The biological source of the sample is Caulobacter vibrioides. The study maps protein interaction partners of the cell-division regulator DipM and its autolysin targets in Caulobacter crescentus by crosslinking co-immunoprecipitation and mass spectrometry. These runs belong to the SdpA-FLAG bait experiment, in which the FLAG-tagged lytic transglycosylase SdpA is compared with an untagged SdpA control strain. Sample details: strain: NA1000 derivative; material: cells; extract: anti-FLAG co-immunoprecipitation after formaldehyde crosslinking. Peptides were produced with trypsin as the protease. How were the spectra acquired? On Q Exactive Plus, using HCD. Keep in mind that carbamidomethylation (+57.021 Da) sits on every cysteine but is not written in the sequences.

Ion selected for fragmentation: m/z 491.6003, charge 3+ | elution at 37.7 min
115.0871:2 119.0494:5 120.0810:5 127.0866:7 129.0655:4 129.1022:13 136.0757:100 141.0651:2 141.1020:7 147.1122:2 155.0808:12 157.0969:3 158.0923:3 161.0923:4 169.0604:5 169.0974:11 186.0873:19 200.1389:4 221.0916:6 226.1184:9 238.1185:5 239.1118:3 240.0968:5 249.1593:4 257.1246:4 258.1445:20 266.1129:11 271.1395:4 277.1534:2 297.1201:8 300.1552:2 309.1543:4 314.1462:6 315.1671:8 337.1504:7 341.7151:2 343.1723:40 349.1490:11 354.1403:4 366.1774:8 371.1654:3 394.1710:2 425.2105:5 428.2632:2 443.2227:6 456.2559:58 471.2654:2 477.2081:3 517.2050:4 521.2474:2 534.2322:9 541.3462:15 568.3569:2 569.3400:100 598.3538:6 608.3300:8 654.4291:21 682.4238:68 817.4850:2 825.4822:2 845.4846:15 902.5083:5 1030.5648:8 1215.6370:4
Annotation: 161.09 is y2 +AA, 258.14 is y3 +P, 315.17 is y4 +G, 443.22 is y5 +Q, 343.17 is b3 +RAD, 456.26 is b4 +I, 569.34 is b5 +L, 682.42 is b6 +L, 341.72 is b6 2+, 845.48 is b7 +Y, 902.51 is b8 +G, 1030.56 is b9 +Q, 1215.64 is b11 +QG, 608.33 is b11 2+, 428.26 is a4, 541.35 is a5, 654.43 is a6, 127.09 is internal GP-CO, 141.10 is internal PA-CO, 155.08 is internal GP, 158.09 is internal GQ-CO, 169.10 is internal PA, 186.09 is internal GQ, 221.09 is internal YG, 226.12 is internal GPA, 249.16 is internal LY-CO, 257.12 is internal QQ, 277.15 is internal LY, 300.16 is internal ADI, 314.15 is internal GQQ, 349.15 is internal YGQ, 371.17 is internal GQQG, 477.21 is internal YGQQ, 136.08 is immonium Y
Match: RADILLYGQQGPAA
Est. probability: 0.99
Mods: none
Chemical formula: C65H105N19O20
Explained intensity: 81%
Bond coverage: 10 of 13
Protein: Soluble lytic murein transglycosylase SdpA (sdpA, A0A0H3C7P1)
Protein positions: 209-222
Observed mass: 1471.779 Da
Peptide ends: one end was not made by the enzyme